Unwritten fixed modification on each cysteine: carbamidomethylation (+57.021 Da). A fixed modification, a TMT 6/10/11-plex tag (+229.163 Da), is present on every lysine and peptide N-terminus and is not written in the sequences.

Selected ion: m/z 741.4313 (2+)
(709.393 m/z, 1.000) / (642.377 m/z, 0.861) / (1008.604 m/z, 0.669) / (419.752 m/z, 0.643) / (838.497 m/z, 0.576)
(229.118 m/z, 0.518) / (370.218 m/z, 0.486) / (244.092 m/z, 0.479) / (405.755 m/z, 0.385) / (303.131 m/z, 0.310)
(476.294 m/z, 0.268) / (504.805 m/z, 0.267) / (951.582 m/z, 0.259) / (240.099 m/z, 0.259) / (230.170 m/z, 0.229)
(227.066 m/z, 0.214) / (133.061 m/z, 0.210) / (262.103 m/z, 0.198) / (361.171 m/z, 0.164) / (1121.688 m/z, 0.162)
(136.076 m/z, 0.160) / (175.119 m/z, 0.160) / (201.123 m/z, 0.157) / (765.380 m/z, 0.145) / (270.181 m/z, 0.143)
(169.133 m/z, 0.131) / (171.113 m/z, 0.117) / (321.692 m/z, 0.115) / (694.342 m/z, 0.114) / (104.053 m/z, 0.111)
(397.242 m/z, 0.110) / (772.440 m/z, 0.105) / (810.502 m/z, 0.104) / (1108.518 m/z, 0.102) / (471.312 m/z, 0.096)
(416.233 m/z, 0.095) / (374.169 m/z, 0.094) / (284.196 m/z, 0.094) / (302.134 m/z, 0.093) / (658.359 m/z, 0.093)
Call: QLGNPVIGIVEN (0.99)
Error: +1.9 ppm
Bond coverage: 8 of 11
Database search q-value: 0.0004
Neutral mass: 1480.848 Da
Termini: one end was not made by the enzyme
Identified fragments: 133.061 = y1 | 230.170 = whole tag | 244.092 = y2-H2O | 262.103 = y2 | 270.181 = int VIG | 284.196 = int IGI | 361.171 = y3 | 471.312 = b2 | 642.377 = b4 | 810.502 = a6 | 838.497 = b6 | 951.582 = b7 | 1008.604 = b8 | 1121.688 = b9

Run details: The sample was sourced from Oceanidesulfovibrio marinus. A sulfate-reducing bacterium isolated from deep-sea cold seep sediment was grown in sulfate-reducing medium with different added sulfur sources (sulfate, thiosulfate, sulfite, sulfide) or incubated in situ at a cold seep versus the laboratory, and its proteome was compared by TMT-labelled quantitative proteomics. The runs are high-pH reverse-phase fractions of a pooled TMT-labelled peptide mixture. Enzymatic digestion was performed using trypsin. Precursors were fragmented using HCD; instrument: Q Exactive Plus.